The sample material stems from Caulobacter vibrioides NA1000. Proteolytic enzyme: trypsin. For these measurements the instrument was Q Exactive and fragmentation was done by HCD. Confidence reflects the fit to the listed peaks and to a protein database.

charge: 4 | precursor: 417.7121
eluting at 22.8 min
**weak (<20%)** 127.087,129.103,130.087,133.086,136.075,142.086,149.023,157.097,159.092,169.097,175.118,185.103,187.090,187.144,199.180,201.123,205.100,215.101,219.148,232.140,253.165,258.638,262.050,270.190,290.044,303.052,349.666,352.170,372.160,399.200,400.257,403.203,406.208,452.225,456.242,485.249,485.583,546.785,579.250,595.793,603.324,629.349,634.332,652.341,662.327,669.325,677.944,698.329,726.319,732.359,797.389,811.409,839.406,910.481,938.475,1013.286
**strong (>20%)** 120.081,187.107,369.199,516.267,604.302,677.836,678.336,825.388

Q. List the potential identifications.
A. DVVFDRGSYIFHGR
How sure: high, 99%

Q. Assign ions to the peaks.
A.
| m/z | ion |
|---|---|
| 175.118 | y1 |
| 232.140 | y2 |
| 369.199 | y3 |
| 185.103 | y3++ |
| 516.267 | y4 |
| 258.638 | y4++ |
| 629.349 | y5 |
| 546.785 | y9++ |
| 604.302 | y10++ |
| 403.203 | y10+++ |
| 677.836 | y11++ |
| 452.225 | y11+++ |
| 485.249 | y12+++ |
| 215.101 | b2 |
| 732.359 | b6 |
| 352.170 | y3-NH3 |
| 595.793 | y10-NH3++ |
| 669.325 | y11-NH3++ |
| 187.107 | a2 |
| 120.081 | imm F |
| 136.075 | imm Y |
| 678.336 | y11++ isotope |

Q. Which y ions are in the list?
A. y1, y2, y3, y4, y5, y9, y10, y11 and y12.

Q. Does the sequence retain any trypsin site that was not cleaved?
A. Cleavage did not occur after R6; the total is 1.